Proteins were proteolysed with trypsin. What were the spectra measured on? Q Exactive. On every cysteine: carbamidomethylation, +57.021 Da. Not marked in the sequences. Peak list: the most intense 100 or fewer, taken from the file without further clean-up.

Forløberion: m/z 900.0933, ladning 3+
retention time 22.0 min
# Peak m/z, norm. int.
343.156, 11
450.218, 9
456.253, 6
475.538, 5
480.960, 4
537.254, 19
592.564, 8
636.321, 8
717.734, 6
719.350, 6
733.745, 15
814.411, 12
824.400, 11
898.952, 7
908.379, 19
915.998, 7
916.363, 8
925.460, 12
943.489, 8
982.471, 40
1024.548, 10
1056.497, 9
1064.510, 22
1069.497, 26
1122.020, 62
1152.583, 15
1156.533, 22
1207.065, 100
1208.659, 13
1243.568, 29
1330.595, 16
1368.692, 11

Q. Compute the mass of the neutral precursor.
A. Evaluating 3 × (m/z − 1.00728) gives 2697.258 Da.

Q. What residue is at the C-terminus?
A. The residue is lysine (K).

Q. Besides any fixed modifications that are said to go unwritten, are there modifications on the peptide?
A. None.

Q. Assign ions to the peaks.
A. 450.218 y4+, 537.254 y5+ +S, 636.321 y6+ +V, 824.400 y8+ +ST, 925.460 y9+ +T, 982.471 y10+ +G, 1069.497 y11+ +S, 1156.533 y12+ +S, 1243.568 y13+ +S, 1330.595 y14+ +S, 1064.510 y22++, 1122.020 y23++ +D, 1207.065 y25++ +GI, 343.156 b4+, 456.253 b5+ +I, 814.411 b8+ +DSR, 1024.548 b10+ +PI, 1152.583 b12+ +GA, 1368.692 b14+ +SE, 719.350 y7-H2O+

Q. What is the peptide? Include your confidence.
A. ADVGIDSRPIGASESSSSGTSTVSSTDK
P(correct): 99%
Other contenders: nothing close

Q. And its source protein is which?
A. Iron-sulfur cluster assembly SufBD family protein ABCI8, chloroplastic (ABCI8, Q9ZS97), residues 53 to 80 (not unique: other genes encoding it, 1).

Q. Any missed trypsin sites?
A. No, none.

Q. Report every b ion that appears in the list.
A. b4, b5, b8, b10, b12 and b14.